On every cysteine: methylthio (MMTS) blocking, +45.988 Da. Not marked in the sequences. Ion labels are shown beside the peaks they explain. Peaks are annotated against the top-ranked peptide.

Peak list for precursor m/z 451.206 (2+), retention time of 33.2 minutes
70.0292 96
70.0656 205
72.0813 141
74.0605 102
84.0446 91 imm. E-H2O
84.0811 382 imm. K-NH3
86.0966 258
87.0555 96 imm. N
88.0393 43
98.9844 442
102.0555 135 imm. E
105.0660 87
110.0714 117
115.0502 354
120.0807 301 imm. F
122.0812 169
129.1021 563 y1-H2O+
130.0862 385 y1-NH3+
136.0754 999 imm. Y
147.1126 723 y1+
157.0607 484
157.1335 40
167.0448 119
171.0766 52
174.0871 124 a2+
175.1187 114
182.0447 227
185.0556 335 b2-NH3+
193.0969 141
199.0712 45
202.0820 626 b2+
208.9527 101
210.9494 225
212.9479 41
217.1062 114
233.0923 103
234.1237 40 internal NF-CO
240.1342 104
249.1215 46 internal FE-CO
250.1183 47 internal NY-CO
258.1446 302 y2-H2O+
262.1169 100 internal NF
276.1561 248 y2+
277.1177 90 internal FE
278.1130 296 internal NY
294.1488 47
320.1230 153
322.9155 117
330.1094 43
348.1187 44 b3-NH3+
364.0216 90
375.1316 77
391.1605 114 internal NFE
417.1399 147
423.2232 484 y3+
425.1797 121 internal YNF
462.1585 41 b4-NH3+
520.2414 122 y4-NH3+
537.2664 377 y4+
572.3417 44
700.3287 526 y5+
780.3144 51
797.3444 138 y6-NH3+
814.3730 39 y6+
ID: SNYNFEK (0.99)
PTMs: none
Elemental formula: C40H56N10O14
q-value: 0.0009
Precursor neutral mass: 900.397 Da

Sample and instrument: Taxonomy: Homo sapiens. The sample: strain: HEK293T; material: cells (anti-FLAG immunoprecipitate); treatment: empty vector control; time: 48 h after transfection; extract: glycine eluate, trypsin digest. Peptides were generated by digestion with trypsin. Which instrument and fragmentation? Q Exactive and HCD.